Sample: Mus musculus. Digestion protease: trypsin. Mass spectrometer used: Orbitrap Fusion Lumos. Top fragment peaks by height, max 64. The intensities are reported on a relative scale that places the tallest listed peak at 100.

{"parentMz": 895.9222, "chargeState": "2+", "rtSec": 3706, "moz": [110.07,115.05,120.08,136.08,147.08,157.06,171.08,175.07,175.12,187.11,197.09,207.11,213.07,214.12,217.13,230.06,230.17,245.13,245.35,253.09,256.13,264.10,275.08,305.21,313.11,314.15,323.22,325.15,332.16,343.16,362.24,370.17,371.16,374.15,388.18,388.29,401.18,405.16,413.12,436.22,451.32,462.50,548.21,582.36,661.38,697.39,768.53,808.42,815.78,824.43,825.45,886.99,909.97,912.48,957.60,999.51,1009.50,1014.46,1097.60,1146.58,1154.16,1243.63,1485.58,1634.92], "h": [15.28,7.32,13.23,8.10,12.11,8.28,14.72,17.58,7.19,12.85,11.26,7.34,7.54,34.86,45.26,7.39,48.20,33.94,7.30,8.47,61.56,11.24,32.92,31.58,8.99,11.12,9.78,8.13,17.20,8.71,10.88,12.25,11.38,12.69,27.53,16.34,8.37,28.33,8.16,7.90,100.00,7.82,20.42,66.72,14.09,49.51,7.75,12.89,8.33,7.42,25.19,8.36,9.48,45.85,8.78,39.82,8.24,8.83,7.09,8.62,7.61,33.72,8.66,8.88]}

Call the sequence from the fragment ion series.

Precursor neutral mass is 1789.830 Da (m/z 895.9222, charge state 2+).

y ions in order from the C-terminus, measured from water plus a proton (19.018):
y1 451.32: +432.30 = K(+304.21)
y2 582.36: +131.04 = M
y3 697.39: +115.03 = D
y4 825.45: +128.06 = Q
y5 912.48: +87.03 = S
y6 999.51: +87.03 = S
y7 1146.58: +147.07 = F
y8 1243.63: +97.05 = P
Last y -> MH+ (whole peptide): 547.21 = residues left unassigned

The b series is read from the N-terminus and starts from a proton (1.007):
b2 175.07: +174.06 = maybe S + S
b4 388.18: +213.11 = possibly G + R, or N + V (order not shown)
b5 548.21: +160.03 = C(+57.02)

From these steps alone: {174.06}{213.11}C(+57.02)PFSSQDMK(+304.21).

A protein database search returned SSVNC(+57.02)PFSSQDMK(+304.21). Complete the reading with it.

- SS: calculated 174.064, observed 174.06
- VN: calculated 213.111, observed 213.11
Calculated mass 1789.830 Da; observed 1789.830 Da.

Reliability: firm
Peak identities:
- imm. F, 120.08
- a2, 147.08
- b2-18, 157.06
- b2, 175.07
- int SV, 187.11
- int VN, 214.12
- int PF-28, 217.13
- int PF, 245.13
- b3-18, 256.13
- int NC(+57.02), 275.08
- cleaved tag, 305.21
- int PFS-18, 314.15
- int PFS, 332.16
- b4-18, 370.17
- b4-17, 371.16
- int VNC(+57.02), 374.15
- b4, 388.18
- int C(+57.02)PF, 405.16
- y1, 451.32
- b5, 548.21
- y2, 582.36
- y3, 697.39
- y4-17, 808.42
- y4, 825.45
- y5, 912.48
- y6, 999.51
- y7, 1146.58
- y8, 1243.63